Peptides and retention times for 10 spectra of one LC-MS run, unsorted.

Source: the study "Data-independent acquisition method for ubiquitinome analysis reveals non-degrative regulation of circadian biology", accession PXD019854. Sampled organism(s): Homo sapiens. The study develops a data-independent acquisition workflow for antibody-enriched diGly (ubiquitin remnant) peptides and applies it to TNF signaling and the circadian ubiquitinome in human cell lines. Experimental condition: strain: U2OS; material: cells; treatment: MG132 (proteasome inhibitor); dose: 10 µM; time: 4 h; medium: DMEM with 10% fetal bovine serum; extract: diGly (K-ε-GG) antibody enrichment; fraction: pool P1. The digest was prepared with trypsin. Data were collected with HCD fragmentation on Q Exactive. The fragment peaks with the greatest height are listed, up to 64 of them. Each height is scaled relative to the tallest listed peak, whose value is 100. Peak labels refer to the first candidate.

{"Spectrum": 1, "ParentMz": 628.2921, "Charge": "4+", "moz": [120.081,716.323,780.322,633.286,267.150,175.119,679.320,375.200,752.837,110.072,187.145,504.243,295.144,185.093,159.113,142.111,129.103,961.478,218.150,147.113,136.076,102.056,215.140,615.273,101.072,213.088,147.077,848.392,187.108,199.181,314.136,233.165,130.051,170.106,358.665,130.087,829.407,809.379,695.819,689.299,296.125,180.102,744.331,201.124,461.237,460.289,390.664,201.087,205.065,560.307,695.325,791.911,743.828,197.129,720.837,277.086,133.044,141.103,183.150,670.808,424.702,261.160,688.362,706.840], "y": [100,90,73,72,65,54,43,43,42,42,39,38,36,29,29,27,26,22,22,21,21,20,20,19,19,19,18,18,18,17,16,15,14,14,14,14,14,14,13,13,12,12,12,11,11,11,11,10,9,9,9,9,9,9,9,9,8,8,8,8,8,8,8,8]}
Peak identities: 175.119 (y1 +R), 375.200 (y3 +AE), 504.243 (y4 +E), 633.286 (y5 +E), 780.322 (y6 +M[Oxidation]), 390.664 (y6(2+)), 213.088 (b2 +DP), 314.136 (b3 +T), 679.320 (b11(2+)), 752.837 (b12(2+) +M[Oxidation]), 809.379 (b13(2+) +L), 615.273 (y5-18), 716.323 (y6-64), 358.665 (y6-64(2+)), 829.407 (y7-64), 296.125 (b3-18), 670.808 (b11-17(2+)), 743.828 (b12-18(2+)), 744.331 (b12-17(2+)), 185.093 (a2), 201.087 (int. EA), 205.065 (int. GM[Oxidation]), 277.086 (int. M[Oxidation]E), 101.072 (imm. Q), 102.056 (imm. E), 110.072 (imm. H), 120.081 (imm. F)
Peptide call: DPTK[GG]FQHQGFGM[Oxidation]LLM[Oxidation]EEAER, probability 0.99
RT: 71.4 min

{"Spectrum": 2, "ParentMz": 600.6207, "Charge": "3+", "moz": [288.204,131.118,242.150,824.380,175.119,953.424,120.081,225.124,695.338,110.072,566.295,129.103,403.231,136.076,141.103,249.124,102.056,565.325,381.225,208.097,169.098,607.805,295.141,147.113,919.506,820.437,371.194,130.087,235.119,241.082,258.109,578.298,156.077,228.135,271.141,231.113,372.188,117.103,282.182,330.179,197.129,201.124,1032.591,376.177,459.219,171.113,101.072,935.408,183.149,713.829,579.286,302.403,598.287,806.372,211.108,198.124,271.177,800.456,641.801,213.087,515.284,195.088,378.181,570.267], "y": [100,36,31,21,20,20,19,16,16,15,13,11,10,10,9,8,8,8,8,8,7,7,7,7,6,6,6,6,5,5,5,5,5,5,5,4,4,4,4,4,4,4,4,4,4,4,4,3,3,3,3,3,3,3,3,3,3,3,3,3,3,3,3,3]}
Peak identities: 175.119 (y1 +R), 288.204 (y2 +I), 403.231 (y3 +D), 566.295 (y4 +Y), 695.338 (y5 +E), 824.380 (y6 +E), 953.424 (y7 +E), 598.287 (y8(2+) +K[GG]), 641.801 (y9(2+) +S), 242.150 (b2 +LQ), 371.194 (b3 +E), 271.177 (y2-17), 806.372 (y6-18), 935.408 (y7-18), 225.124 (b2-17), 258.109 (int. QE), 330.179 (int. SK[GG]), 372.188 (int. K[GG]E), 459.219 (int. SK[GG]E), 101.072 (imm. Q), 102.056 (imm. E), 120.081 (imm. F), 136.076 (imm. Y)
Peptide call: LQEFSK[GG]EEEYDIR, probability 0.99
RT: 50.8 min

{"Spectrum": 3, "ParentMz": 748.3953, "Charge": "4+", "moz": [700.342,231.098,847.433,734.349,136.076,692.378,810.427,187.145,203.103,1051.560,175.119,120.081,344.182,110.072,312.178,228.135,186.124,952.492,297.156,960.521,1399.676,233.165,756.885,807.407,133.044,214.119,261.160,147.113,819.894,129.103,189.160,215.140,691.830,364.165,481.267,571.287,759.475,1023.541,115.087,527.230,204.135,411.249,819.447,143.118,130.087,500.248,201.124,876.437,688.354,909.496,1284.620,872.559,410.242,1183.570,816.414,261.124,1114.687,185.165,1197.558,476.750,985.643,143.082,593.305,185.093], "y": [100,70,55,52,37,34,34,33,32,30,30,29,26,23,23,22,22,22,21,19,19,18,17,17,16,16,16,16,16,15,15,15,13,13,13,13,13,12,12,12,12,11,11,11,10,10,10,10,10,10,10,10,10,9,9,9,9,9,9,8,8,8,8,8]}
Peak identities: 175.119 (y1 +R), 312.178 (y2 +H), 411.249 (y3 +V), 688.354 (y5 +NY), 816.414 (y6 +Q), 1399.676 (y10), 700.342 (y10(2+)), 756.885 (y11(2+) +L), 807.407 (y12(2+) +T), 593.305 (b6), 297.156 (b6(2+)), 692.378 (b7 +V), 952.492 (b9 +PY), 476.750 (b9(2+)), 1051.560 (b10 +V), 1284.620 (y9-18), 691.830 (y10-17(2+)), 143.118 (a2), 500.248 (int. EK[GG]Q), 110.072 (imm. H), 136.076 (imm. Y)
Peptide call: GIDIHGVPYVINVTLPDEK[GG]QNYVHR, probability 0.99
RT: 78.3 min

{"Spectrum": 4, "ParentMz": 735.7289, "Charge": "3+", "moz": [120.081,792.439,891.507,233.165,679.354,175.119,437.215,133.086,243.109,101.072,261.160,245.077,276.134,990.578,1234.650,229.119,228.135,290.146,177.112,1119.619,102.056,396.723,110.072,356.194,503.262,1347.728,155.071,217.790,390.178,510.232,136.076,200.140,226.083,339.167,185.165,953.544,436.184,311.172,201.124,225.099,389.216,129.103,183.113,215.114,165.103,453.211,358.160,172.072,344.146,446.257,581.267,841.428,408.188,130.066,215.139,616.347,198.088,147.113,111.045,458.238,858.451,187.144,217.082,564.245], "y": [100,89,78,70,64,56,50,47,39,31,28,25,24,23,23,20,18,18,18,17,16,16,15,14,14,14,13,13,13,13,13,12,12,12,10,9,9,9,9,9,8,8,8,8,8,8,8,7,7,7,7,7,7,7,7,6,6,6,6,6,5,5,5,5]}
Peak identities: 175.119 (y1 +R), 290.146 (y2 +D), 437.215 (y3 +F), 679.354 (y4 +K[GG]), 792.439 (y5 +L), 396.723 (y5(2+)), 891.507 (y6 +V), 446.257 (y6(2+)), 990.578 (y7 +V), 1119.619 (y8 +E), 1234.650 (y9 +D), 1347.728 (y10 +L), 261.160 (b2 +IF), 389.216 (b3 +Q), 503.262 (b4 +N), 616.347 (b5 +L), 858.451 (b8 +NGA), 841.428 (b8-17), 233.165 (a2), 172.072 (int. NG), 200.140 (int. NL-28), 201.124 (int. LD-28), 215.114 (int. QN-28), 217.082 (int. DE-28), 228.135 (int. NL), 229.119 (int. LD), 243.109 (int. QN), 245.077 (int. DE), 276.134 (int. FQ), 344.146 (int. DEV), 356.194 (int. QNL), 358.160 (int. LDE), 390.178 (int. FQN), 101.072 (imm. Q), 102.056 (imm. E), 120.081 (imm. F)
Peptide call: IFQNLNGALDEVVLK[GG]FDR, probability 0.99
RT: 92.3 min

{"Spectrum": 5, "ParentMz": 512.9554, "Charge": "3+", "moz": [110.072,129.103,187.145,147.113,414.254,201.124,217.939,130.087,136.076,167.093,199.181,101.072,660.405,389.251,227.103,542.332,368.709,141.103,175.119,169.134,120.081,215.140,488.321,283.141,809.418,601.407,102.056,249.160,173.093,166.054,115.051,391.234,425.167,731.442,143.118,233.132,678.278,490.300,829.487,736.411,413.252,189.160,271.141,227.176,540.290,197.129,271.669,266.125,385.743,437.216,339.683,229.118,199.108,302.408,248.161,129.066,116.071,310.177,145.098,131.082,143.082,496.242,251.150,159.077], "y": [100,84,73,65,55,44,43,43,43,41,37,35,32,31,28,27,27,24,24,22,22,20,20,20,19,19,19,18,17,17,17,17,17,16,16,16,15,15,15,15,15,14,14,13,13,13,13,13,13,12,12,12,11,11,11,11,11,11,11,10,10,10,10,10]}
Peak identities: 147.113 (y1 +K), 248.161 (y2 +T), 490.300 (y3 +K[GG]), 660.405 (y5 +GL), 731.442 (y6 +A), 437.216 (b4), 339.683 (b6(2+) +LQ), 129.103 (y1-18), 130.087 (y1-17), 116.071 (y2-17(2+)), 143.118 (a2), 413.252 (int. GLK[GG]), 101.072 (imm. Q), 102.056 (imm. E), 110.072 (imm. H)
Peptide call: LGHELQQAGLK[GG]TK, probability 0.99
RT: 31.3 min

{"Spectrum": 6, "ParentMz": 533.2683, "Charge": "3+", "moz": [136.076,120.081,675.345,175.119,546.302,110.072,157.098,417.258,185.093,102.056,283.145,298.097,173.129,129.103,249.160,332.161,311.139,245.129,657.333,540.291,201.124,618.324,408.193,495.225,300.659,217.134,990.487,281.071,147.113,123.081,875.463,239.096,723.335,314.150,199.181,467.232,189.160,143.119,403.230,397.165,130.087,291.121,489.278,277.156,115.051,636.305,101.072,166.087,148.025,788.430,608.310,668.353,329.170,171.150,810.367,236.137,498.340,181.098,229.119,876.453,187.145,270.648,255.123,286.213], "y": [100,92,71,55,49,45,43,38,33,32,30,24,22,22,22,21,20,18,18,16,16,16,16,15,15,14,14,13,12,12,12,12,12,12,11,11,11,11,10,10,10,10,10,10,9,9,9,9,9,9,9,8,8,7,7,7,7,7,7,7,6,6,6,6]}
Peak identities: 175.119 (y1 +R), 417.258 (y2 +K[GG]), 546.302 (y3 +E), 675.345 (y4 +E), 788.430 (y5 +L), 875.463 (y6 +S), 990.487 (y7 +D), 185.093 (b2 +SP), 332.161 (b3 +F), 495.225 (b4 +Y), 608.310 (b5 +L), 723.335 (b6 +D), 810.367 (b7 +S), 657.333 (y4-18), 329.170 (y4-18(2+)), 314.150 (b3-18), 157.098 (a2), 467.232 (a4), 173.129 (int. SL-28), 201.124 (int. SL), 217.134 (int. PF-28), 229.119 (int. LD), 245.129 (int. PF), 249.160 (int. YL-28), 277.156 (int. YL), 283.145 (int. FY-28), 311.139 (int. FY), 408.193 (int. PFY), 636.305 (int. PFYLD), 102.056 (imm. E), 120.081 (imm. F), 136.076 (imm. Y)
Peptide call: SPFYLDSLEEK[GG]R, probability 0.99
RT: 67.9 min

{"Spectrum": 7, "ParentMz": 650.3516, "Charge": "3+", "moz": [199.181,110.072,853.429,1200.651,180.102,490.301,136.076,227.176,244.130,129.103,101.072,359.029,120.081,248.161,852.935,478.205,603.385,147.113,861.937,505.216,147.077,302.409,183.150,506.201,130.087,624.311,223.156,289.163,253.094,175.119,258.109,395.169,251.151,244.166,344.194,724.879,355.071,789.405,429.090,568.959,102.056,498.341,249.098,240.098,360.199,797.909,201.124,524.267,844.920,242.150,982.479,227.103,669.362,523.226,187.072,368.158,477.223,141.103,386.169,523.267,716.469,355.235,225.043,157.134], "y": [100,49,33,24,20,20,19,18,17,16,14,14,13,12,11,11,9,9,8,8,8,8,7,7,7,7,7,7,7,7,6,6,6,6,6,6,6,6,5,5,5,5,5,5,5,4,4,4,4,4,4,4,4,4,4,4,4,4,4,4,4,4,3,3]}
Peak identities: 147.113 (y1 +K), 248.161 (y2 +T), 490.301 (y3 +K[GG]), 603.385 (y4 +I), 716.469 (y5 +L), 1200.651 (y9), 669.362 (y10(2+) +H), 797.909 (y12(2+) +EQ), 861.937 (y13(2+) +Q), 227.176 (b2 +LI), 355.235 (b3 +Q), 129.103 (y1-18), 130.087 (y1-17), 724.879 (y11-17(2+)), 852.935 (y13-18(2+)), 853.429 (y13-17(2+)), 199.181 (a2), 227.103 (int. PE), 240.098 (int. QE-18), 242.150 (int. IQ), 258.109 (int. QE), 344.194 (int. K[GG]T), 368.158 (int. QEQ-18), 386.169 (int. QEQ), 395.169 (int. EQH), 523.226 (int. QEQH), 101.072 (imm. Q), 102.056 (imm. E), 110.072 (imm. H)
Peptide call: LIQEQHPEEELIK[GG]TK, probability 0.99
RT: 45.6 min

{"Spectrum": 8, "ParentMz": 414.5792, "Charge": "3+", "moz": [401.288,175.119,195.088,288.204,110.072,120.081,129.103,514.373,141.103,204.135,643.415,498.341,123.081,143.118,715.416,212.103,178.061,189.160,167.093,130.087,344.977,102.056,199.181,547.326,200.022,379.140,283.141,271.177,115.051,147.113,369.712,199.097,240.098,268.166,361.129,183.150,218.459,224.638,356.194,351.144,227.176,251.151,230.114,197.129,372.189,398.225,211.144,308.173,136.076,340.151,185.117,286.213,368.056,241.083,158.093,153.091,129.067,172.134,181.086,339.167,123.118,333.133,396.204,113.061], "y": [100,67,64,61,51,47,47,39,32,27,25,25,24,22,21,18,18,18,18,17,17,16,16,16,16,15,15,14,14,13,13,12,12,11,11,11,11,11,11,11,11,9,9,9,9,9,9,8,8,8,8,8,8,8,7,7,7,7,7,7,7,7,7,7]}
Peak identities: 175.119 (y1 +R), 288.204 (y2 +L), 401.288 (y3 +L), 514.373 (y4 +I), 643.415 (y5 +E), 158.093 (y1-17), 271.177 (y2-17), 240.098 (b2-18), 241.083 (b2-17), 339.167 (b3-18), 340.151 (b3-17), 230.114 (a2), 102.056 (imm. E)
Peptide call: QEVK[GG]EILLR, probability 0.99
RT: 51.8 min

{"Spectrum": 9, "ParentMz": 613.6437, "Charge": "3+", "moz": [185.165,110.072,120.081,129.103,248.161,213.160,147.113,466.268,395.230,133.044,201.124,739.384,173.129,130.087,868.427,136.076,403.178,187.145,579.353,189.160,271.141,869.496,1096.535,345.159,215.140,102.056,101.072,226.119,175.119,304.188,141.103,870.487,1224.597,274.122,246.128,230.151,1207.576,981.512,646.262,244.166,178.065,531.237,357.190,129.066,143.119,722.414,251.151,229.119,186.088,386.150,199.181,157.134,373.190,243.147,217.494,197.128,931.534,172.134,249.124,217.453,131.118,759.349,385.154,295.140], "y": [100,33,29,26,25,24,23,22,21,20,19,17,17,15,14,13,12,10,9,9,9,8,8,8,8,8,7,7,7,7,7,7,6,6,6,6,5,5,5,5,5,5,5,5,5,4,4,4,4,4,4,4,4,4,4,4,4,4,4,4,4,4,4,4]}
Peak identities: 147.113 (y1 +K), 248.161 (y2 +T), 395.230 (y3 +F), 466.268 (y4 +A), 579.353 (y5 +L), 739.384 (y6 +C[Carbamidomethyl]), 868.427 (y7 +E), 981.512 (y8 +L), 1096.535 (y9 +D), 1224.597 (y10 +Q), 213.160 (b2 +VI), 373.190 (b3 +C[Carbamidomethyl]), 129.103 (y1-18), 130.087 (y1-17), 230.151 (y2-18), 1207.576 (y10-17), 185.165 (a2), 201.124 (int. DL-28), 229.119 (int. DL), 246.128 (int. IC[Carbamidomethyl]-28), 249.124 (int. FT), 274.122 (int. IC[Carbamidomethyl]), 345.159 (int. C[Carbamidomethyl]LA), 403.178 (int. C[Carbamidomethyl]K[GG]), 531.237 (int. C[Carbamidomethyl]K[GG]Q), 646.262 (int. C[Carbamidomethyl]K[GG]QD), 101.072 (imm. Q), 102.056 (imm. E), 120.081 (imm. F), 133.044 (imm. C(cam))
Peptide call: VIC[Carbamidomethyl]K[GG]QDLEC[Carbamidomethyl]LAFTK, probability 0.99
RT: 70.5 min

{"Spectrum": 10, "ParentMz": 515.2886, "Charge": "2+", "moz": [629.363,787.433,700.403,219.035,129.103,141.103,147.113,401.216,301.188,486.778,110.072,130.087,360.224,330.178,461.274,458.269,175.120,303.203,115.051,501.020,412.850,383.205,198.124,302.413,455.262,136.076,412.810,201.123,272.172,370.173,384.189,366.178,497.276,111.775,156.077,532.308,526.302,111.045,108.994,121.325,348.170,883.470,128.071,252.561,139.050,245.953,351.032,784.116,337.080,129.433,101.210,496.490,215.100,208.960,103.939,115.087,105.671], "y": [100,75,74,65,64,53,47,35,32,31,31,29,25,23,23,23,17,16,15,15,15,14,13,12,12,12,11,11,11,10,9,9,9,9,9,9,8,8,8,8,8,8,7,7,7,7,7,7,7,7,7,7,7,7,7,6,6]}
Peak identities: 147.113 (y1 +K), 303.203 (y3 +GV), 360.224 (y4 +G), 461.274 (y5 +T), 532.308 (y6 +A), 629.363 (y7 +P), 700.403 (y8 +A), 787.433 (y9 +S), 330.178 (b2 +K[GG]S), 401.216 (b3 +A), 883.470 (b9), 129.103 (y1-18), 130.087 (y1-17), 383.205 (b3-18), 384.189 (b3-17), 115.051 (int. GG)
Peptide call: K[GG]SAPATGGVK, probability 0.99
RT: 12.6 min